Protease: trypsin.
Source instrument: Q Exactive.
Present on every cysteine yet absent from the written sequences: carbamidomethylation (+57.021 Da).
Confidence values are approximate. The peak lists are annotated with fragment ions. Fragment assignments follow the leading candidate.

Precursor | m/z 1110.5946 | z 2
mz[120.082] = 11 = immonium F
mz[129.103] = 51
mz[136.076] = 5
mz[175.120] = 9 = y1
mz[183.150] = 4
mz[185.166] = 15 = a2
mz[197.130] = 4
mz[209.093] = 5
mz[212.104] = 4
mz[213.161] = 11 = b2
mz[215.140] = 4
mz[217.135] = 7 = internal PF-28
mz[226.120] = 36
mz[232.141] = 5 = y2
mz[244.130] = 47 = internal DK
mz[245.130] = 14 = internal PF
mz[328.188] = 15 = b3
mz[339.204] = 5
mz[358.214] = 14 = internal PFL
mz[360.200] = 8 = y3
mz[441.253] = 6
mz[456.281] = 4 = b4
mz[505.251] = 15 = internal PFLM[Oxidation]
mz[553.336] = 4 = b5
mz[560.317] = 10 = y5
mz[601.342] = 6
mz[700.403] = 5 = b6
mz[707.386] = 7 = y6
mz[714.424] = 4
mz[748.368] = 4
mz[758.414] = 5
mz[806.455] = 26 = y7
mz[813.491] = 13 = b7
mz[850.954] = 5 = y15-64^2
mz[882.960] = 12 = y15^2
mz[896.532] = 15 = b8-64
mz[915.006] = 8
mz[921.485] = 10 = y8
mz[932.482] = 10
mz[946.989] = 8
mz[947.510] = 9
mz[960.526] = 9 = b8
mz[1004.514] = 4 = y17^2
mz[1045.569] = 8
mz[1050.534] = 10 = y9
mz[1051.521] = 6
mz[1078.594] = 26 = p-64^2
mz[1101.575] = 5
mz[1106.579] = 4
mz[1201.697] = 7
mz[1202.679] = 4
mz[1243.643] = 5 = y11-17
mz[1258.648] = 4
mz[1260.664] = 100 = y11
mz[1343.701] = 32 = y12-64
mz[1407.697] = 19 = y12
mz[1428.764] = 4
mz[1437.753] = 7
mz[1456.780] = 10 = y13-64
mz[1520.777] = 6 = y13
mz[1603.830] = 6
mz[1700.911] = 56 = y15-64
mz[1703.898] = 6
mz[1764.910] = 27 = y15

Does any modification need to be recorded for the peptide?
Yes. The peptide carries the following: oxidation on M8.

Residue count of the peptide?
The peptide has 19 residues.

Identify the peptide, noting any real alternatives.
1. VLDKPFLM[Oxidation]PIEDVFSIQGR (near certain, 99%)